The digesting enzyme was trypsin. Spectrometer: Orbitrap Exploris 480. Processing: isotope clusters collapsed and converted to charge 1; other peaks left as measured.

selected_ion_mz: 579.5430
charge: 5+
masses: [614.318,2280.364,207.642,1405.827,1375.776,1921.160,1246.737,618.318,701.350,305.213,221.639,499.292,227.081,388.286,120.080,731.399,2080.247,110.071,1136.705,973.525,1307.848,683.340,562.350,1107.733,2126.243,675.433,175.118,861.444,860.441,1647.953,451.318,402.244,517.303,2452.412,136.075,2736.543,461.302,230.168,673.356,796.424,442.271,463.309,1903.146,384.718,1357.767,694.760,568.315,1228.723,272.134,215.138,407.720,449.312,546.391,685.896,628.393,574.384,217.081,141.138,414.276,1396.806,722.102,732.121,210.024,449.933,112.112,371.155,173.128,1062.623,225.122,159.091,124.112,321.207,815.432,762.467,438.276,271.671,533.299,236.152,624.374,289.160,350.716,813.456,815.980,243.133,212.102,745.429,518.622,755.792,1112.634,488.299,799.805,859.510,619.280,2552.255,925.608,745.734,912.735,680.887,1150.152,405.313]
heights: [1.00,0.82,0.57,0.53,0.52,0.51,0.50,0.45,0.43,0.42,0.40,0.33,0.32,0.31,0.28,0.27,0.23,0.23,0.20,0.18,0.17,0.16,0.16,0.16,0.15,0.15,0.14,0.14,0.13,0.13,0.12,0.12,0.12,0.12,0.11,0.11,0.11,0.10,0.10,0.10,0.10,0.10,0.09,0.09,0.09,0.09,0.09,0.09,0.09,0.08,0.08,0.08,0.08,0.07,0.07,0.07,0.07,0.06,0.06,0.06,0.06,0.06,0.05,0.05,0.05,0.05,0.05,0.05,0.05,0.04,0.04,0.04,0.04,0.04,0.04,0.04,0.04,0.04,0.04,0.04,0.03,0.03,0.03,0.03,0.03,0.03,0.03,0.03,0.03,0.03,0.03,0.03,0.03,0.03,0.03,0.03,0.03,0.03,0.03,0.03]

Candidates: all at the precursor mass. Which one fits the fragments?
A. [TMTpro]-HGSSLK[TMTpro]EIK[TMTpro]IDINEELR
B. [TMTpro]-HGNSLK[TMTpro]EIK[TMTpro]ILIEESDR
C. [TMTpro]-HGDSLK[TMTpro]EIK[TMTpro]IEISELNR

Final answer: C, [TMTpro]-HGDSLK[TMTpro]EIK[TMTpro]IEISELNR.

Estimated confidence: high, 99%
Annotated peaks: imm. H (110.071); y1 (175.118); int. EI-CO (215.138); int. SE (217.081); b1^2 (221.639); int. EI-H2O (225.122); int. EI (243.133); y2-NH3 (272.134); y2 (289.160); cleaved tag (305.213); y3 (402.244); b5^2 (407.720); a1 (414.276); b1 (442.271); b2 (499.292); int. LK[TMTpro] (546.391); int. K[TMTpro]E (562.350); b3 (614.318); y5 (618.318); a4 (673.356); int. LK[TMTpro]E (675.433); b4-H2O (683.340); b4 (701.350); y6 (731.399); int. SLK[TMTpro]E (762.467); b5-H2O (796.424); y7 (860.441); y7 iso1 (861.444); y8 (973.525); int. K[TMTpro]EIK[TMTpro] (1107.733); b6-H2O (1228.723); b6 (1246.737); b7-H2O (1357.767); b7 (1375.776); y9 (1405.827); y11 (1647.953); b9-H2O (1903.146); b9 (1921.160); y12 (2080.247); y14 (2280.364); y16 (2452.412)